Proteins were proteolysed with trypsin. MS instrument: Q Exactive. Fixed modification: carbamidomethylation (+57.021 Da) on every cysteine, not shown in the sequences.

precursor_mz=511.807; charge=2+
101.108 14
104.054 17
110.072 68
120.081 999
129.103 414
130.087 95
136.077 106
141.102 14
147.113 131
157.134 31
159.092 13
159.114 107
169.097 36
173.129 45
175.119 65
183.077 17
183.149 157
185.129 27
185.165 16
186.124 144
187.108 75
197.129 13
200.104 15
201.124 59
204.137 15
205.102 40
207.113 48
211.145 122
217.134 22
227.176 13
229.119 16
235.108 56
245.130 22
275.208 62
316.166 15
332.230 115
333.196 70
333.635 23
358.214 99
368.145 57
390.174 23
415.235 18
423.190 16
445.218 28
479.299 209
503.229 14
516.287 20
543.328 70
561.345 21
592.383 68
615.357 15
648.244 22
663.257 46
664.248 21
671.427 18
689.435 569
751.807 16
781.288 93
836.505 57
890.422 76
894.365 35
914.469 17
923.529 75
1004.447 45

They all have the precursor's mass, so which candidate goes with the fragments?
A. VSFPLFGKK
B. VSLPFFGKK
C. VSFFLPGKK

Selected: A, VSFPLFGKK. Matched b and y fragment ions: 9 for A, 7 for B and 7 for C.

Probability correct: 99%
Fragment annotation:
| m/z | ion |
|---|---|
| 101.108 | immonium K |
| 120.081 | immonium F |
| 129.103 | y1-H2O |
| 130.087 | y1-NH3 |
| 147.113 | y1 |
| 159.114 | a2 |
| 169.097 | b2-H2O |
| 183.149 | internal PL-CO |
| 186.124 | internal GK |
| 187.108 | b2 |
| 207.113 | internal SF-CO |
| 211.145 | internal PL |
| 217.134 | internal FP-CO |
| 235.108 | internal SF |
| 245.130 | internal FP |
| 275.208 | y2 |
| 316.166 | b3-H2O |
| 332.230 | y3 |
| 358.214 | internal FPL |
| 415.235 | internal PLFG |
| 479.299 | y4 |
| 543.328 | internal PLFGK |
| 592.383 | y5 |
| 689.435 | y6 |
| 836.505 | y7 |
| 923.529 | y8 |